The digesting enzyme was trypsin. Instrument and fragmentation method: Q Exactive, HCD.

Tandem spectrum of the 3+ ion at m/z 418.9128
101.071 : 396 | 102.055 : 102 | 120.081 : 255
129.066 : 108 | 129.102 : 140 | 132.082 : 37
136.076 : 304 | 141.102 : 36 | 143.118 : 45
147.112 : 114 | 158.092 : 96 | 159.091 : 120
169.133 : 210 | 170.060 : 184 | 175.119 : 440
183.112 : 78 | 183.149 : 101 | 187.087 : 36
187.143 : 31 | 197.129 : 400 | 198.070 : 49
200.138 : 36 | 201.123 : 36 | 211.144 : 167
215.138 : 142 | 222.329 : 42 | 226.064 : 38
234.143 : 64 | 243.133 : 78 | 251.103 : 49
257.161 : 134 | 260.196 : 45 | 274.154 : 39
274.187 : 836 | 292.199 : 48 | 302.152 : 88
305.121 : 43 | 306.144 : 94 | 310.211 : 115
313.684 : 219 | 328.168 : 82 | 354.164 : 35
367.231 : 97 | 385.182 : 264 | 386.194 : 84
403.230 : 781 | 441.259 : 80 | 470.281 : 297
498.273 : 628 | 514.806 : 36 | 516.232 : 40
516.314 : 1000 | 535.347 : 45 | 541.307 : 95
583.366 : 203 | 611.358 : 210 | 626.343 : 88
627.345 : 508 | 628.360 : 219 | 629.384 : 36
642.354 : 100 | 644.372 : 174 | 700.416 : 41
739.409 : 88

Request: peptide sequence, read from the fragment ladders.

The precursor m/z of 418.9128 at charge 3+ translates to a neutral mass of 1253.717 Da.

The y series is read from the C-terminus and starts from water plus a proton (19.018):
y1 175.119: +156.101 = R
y2 274.187: +99.068 = V
y3 403.230: +129.043 = E
y4 516.314: +113.084 = L/I
y5 644.372: +128.058 = Q
Subtracting the last y ion from MH+: 610.35 = a stretch of undetermined residues

From a start of one proton (1.007), the b ions read from the N-terminal end:
b2 211.144: +210.137 = a gap that could be L/I + P
b3 310.211: +99.067 = V
b5 498.273: +188.062 = a gap that could be G + M, or S + T
b6 611.358: +113.085 = L/I
b7 739.409: +128.051 = Q

These steps get as far as [gap 210.137]V[gap 188.062]LQLEVR, leaving the gaps open. Each L may be isoleucine.

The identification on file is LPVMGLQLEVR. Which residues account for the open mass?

LP weighs 210.137, for the gap of 210.137.
MG weighs 188.062, for the gap of 188.062.
Calculated mass 1253.717 Da; observed 1253.717 Da.

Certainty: near certain
Assignments:
  175.119 y1
  274.187 y2
  403.230 y3
  516.314 y4
  644.372 y5
  211.144 b2
  310.211 b3
  498.273 b5
  611.358 b6
  739.409 b7
  158.092 y1-NH3
  257.161 y2-NH3
  627.345 y5-NH3
  313.684 y5-H2O++
  292.199 b3-H2O
  183.149 a2
  470.281 a5
  583.366 a6
  169.133 internal PV-CO
  197.129 internal PV
  215.138 internal LE-CO
  243.133 internal LE
  302.152 internal MGL
  328.168 internal PVM
  101.071 imm Q
  102.055 imm E